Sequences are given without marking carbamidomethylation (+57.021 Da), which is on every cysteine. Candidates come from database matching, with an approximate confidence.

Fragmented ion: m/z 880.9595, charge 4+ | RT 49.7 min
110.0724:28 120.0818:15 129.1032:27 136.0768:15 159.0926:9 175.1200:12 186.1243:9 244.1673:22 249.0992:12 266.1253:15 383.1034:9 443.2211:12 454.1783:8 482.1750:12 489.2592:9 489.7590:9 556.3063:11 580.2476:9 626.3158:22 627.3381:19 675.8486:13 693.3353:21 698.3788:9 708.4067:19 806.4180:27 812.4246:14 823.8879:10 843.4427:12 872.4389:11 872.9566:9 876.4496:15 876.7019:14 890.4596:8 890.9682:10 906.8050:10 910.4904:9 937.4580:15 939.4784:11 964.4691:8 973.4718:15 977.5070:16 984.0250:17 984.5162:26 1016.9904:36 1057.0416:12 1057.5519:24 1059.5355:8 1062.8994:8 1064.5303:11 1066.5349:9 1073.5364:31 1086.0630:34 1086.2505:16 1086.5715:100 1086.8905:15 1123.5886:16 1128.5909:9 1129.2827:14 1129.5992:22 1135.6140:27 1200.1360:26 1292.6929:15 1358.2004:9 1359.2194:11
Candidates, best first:
1. HQAENLLMGKEVGFFIIRASQSSPGDFSISVR (0.99)
PTMs: none | Theoretical neutral mass: 3519.7933 Da | Precursor mass error: +4.4 ppm | Share of listed intensity explained: 43% | Neutral mass: 3519.809 Da
Labelled peaks: 175.1200: y(1), 708.4067: y(6), 977.5070: y(9), 489.2592: y(9)²⁺, 1064.5303: y(10), 910.4904: y(17)²⁺, 984.0250: y(18)²⁺, 1057.5519: y(19)²⁺, 1086.0630: y(20)²⁺, 1135.6140: y(21)²⁺, 1200.1360: y(22)²⁺, 1292.6929: y(24)²⁺, 1358.2004: y(25)²⁺, 1128.5909: y(31)³⁺, 266.1253: b(2), 580.2476: b(5), 693.3353: b(6), 806.4180: b(7), 937.4580: b(8), 626.3158: b(11)²⁺, 675.8486: b(12)²⁺, 249.0992: b(2)-NH3, 876.4496: parent-H2O⁴⁺, 876.7019: parent-NH3⁴⁺, 186.1243: int(GK), 110.0724: imm(H), 120.0818: imm(F), 489.7590: y(9)²⁺ M+1

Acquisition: Species of origin: Homo sapiens. Proteins were subjected to digestion with trypsin. Dissociation method: HCD.